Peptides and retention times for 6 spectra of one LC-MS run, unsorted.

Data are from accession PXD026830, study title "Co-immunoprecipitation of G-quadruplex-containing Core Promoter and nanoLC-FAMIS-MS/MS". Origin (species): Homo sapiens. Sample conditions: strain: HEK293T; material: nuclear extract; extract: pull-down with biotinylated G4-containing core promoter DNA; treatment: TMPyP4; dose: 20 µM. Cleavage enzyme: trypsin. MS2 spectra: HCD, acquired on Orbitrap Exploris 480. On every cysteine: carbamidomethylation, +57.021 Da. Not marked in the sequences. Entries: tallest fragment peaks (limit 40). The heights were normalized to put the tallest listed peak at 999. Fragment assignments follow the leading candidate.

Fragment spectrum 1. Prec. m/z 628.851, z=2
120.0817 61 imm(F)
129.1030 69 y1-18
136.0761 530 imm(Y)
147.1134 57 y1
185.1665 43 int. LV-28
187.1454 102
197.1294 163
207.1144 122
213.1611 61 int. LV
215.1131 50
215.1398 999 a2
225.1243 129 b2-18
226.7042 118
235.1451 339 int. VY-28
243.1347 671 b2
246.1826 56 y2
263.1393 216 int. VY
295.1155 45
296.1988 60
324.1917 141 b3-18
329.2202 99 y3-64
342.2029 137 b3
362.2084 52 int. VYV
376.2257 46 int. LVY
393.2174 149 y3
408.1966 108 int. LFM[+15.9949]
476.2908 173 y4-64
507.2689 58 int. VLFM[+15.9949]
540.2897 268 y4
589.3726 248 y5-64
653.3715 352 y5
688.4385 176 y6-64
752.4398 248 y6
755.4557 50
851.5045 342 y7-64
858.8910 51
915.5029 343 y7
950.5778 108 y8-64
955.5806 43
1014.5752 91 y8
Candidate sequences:
#1 ELVYVLFM[+15.9949]VK - confident
tR = 126.9 min

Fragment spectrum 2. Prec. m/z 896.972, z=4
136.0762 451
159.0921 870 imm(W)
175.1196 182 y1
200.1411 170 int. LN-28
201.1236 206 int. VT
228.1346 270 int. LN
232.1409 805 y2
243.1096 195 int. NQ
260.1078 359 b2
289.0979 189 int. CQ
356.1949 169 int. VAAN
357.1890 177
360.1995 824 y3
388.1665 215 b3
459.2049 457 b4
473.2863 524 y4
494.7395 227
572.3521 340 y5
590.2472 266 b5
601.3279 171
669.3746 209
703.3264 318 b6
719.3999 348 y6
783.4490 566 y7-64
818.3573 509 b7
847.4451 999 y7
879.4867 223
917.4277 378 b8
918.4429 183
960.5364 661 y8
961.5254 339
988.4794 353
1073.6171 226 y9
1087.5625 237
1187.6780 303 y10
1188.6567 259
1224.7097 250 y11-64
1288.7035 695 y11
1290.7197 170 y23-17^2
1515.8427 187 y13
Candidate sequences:
#1 VCQAMLDVAANQGWLVTVLNITNLIQM[+15.9949]VIQGR - confident
tR = 178.4 min

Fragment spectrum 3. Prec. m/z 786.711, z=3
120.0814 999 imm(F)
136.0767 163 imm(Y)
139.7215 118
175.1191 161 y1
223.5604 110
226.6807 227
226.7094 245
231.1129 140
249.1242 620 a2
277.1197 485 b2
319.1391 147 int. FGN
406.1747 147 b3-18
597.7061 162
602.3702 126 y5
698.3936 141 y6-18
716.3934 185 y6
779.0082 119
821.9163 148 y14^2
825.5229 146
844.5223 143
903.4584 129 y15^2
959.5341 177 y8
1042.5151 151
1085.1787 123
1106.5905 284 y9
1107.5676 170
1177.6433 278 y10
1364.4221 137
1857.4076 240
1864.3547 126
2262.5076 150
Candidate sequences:
#1 EFFEYFGNFAFDKNSINIR - confident
tR = 149.6 min

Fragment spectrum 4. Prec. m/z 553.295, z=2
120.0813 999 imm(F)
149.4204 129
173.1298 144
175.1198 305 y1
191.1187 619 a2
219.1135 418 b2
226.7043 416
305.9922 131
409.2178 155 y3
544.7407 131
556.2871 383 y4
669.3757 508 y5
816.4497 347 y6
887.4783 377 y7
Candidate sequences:
#1 AFAFLFSFR - confident
tR = 149.5 min

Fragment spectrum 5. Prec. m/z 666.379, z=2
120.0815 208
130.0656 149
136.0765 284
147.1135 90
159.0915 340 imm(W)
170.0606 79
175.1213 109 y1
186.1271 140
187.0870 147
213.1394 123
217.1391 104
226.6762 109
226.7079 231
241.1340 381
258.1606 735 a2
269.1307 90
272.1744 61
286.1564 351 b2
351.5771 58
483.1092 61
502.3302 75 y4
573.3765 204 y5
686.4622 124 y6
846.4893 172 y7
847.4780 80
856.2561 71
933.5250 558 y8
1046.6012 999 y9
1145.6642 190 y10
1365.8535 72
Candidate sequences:
#1 WVLSCLATLLR - confident
tR = 159.1 min

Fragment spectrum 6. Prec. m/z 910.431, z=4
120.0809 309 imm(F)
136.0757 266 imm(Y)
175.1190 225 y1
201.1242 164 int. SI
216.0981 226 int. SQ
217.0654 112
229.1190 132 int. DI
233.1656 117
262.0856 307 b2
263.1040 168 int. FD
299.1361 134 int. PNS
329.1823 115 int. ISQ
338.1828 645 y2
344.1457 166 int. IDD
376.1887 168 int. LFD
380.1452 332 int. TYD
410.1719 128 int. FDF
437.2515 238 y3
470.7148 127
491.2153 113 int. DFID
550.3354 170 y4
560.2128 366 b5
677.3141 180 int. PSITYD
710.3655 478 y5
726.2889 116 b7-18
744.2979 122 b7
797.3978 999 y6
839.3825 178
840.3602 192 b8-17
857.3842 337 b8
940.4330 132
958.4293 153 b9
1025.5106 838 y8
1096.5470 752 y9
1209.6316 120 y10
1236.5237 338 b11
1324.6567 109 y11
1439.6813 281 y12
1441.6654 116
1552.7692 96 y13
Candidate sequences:
#1 M[+15.9949]NPNSPSITYDISQLFDFIDDLADLSCLVYR - confident
tR = 178.4 min